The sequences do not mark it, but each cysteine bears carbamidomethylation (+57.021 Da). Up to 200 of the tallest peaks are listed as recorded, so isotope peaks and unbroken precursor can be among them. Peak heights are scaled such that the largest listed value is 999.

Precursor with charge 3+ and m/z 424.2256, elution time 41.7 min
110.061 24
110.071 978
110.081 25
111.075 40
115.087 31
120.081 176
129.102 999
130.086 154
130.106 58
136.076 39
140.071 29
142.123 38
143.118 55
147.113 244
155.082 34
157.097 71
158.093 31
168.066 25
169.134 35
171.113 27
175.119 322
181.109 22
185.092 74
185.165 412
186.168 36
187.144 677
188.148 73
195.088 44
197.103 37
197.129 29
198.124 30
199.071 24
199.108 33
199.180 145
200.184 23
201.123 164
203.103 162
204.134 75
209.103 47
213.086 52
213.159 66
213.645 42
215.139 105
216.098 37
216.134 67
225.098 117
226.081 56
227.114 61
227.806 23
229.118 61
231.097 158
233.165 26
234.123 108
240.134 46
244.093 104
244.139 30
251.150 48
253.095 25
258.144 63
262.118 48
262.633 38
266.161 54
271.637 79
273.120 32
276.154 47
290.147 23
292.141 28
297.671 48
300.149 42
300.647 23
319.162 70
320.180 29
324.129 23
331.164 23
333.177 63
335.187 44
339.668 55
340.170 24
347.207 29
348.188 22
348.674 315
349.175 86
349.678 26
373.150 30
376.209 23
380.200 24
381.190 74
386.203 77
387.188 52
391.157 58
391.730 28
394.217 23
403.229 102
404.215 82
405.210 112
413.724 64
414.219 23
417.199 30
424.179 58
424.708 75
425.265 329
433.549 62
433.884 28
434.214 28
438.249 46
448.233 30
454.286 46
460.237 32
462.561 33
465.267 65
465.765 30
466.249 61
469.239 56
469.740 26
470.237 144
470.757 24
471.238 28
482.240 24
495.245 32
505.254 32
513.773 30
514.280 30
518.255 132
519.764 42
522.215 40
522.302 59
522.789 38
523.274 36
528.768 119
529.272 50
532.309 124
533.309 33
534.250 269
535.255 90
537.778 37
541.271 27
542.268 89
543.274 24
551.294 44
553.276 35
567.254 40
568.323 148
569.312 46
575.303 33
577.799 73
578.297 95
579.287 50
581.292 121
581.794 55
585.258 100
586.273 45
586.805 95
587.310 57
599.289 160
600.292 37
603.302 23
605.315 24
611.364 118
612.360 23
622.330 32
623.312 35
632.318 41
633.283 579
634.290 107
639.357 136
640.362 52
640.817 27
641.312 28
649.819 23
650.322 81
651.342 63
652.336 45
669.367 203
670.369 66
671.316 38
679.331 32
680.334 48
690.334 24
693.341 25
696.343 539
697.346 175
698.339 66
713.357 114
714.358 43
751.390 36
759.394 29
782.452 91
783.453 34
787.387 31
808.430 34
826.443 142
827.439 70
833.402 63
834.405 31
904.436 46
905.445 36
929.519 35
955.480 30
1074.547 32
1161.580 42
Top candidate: TLTELKDHGEK (99%)
Formula: C54H91N15O20 | Precursor mass error: -1.2 ppm | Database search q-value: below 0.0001 | Protein's organism: Mus musculus
Fragment assignments: 129.102 y1-H2O, 110.071 imm(H), 187.144 a2, 147.113 y1, 130.086 y1-NH3, 470.237 y4, 826.443 y7, 528.768 y9++, 713.357 y6, 405.210 y7-NH3++, 215.139 b2, 585.258 y5, 381.190 internal KDH, 188.148 a2 M+1, 827.439 y7 M+1, 413.724 y7++, 333.177 y3, 258.144 y2-H2O, 130.106 y1-H2O M+1, 469.239 y8-H2O++, 529.272 y9++ M+1, 276.154 y2, 714.358 y6 M+1, 519.764 y9-H2O++, 567.254 y5-H2O, 111.075 imm(H) M+1, 808.430 y7-H2O, 955.480 y8, 197.129 b2-H2O, 471.238 y4 M+1, 469.740 y8-H2O++ M+1, 324.129 internal HGE
Apparently also in the isolation window: VLPSHSGIAHPGHTER (4+, m/z 424.47): 175.119 y1, 213.159 b2, 542.268 y4, 599.289 y5, 696.343 y6, 833.402 y7, 904.436 y8, 1074.547 y10, 1161.580 y11

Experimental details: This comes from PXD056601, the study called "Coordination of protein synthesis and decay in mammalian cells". Material from Mus musculus was analysed. The study asks how changes in global protein synthesis rates alter protein degradation and dilution rates in mammalian cells. It combines live-cell imaging and modelling with label-free proteomics of mouse fibroblasts (NIH/3T3) and mouse embryonic stem cells (CGR8) treated with cycloheximide or DMSO vehicle. enzyme=trypsin. Tandem mass spectra were obtained on Orbitrap Exploris 480 by means of HCD fragmentation.